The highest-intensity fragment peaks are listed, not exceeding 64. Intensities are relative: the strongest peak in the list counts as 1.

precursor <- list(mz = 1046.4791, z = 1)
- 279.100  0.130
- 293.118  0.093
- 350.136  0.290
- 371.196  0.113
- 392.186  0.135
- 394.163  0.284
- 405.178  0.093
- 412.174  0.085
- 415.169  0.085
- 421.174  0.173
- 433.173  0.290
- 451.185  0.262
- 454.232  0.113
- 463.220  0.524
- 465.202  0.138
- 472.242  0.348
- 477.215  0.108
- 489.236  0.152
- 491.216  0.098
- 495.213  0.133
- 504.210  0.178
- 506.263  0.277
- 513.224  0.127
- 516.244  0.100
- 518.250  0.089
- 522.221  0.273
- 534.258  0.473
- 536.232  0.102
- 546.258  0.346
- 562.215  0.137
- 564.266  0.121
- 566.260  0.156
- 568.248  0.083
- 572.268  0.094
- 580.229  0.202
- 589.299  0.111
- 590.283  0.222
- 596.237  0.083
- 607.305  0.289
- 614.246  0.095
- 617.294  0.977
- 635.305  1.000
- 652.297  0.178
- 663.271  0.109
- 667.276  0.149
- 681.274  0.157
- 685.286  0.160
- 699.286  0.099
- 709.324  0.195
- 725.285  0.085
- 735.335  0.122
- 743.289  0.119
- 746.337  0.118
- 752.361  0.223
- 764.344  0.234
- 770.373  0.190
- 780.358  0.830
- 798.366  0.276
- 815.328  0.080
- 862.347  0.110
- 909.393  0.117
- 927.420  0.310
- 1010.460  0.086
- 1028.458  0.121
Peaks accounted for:
ion	m/z
int YD	279.100
int YE	293.118
int YDA	350.136
int LYD	392.186
y3-H2O	394.163
y3	412.174
int YDAT	451.185
b4	463.220
int ATYE	465.202
y4-H2O	495.213
a5	506.263
y4	513.224
b5-H2O	516.244
b5	534.258
a6	607.305
b6-H2O	617.294
b6	635.305
y6-H2O	681.274
y6	699.286
a7	770.373
b7-H2O	780.358
b7	798.366
y7	862.347
b8-H2O	909.393
b8	927.420
parent-H2O	1028.458
Putative peptide: ALYDATYET
Confidence: 0.99
Close rivals: none
PTMs: none
Precursor mass error: +10.9 ppm
Share of listed intensity explained: 57%
Measured neutral mass: 1045.472 Da
Order not shown by the fragments: A1-L2

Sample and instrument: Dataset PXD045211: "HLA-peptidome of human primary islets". The sample analysed here came from Homo sapiens. Keep in mind that nobody digested this sample with a protease before measuring it. Instrument for these spectra: timsTOF SCP.